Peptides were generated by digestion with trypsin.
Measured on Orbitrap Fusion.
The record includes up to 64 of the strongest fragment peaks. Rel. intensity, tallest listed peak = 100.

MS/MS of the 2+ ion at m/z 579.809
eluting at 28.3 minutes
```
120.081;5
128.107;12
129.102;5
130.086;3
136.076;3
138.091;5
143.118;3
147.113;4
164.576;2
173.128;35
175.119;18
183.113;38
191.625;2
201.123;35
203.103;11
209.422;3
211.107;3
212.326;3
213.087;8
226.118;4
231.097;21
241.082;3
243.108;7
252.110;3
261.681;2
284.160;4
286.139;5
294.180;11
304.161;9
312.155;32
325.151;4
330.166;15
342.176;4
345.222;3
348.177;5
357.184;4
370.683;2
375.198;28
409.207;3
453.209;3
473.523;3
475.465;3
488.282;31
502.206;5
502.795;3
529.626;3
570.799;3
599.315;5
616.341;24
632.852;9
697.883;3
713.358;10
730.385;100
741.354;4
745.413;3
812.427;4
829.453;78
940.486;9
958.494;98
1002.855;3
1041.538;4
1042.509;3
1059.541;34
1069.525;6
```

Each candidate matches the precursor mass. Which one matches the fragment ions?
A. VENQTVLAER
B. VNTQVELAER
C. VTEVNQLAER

Option C. Matching b and y ions: 6 for A, 5 for B and 11 for C.

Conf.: 99%
Fragment annotation: 173.13 [a2+] | 175.12 [y1+] | 183.11 [b2-H2O+] | 201.12 [b2+] | 203.10 [internal-TE-CO] | 213.09 [internal-TE-H2O] | 231.10 [internal-TE] | 243.11 [internal-NQ] | 304.16 [y2+] | 312.16 [b3-H2O+] | 330.17 [b3+] | 342.18 [internal-VNQ] | 357.18 [y3-H2O+] | 375.20 [y3+] | 488.28 [y4+] | 570.80 [parent-H2O++] | 599.32 [y5-NH3+] | 616.34 [y5+] | 713.36 [y6-NH3+] | 730.39 [y6+] | 812.43 [y7-NH3+] | 829.45 [y7+] | 940.49 [y8-H2O+] | 958.49 [y8+] | 1041.54 [y9-H2O+] | 1042.51 [y9-NH3+] | 1059.54 [y9+]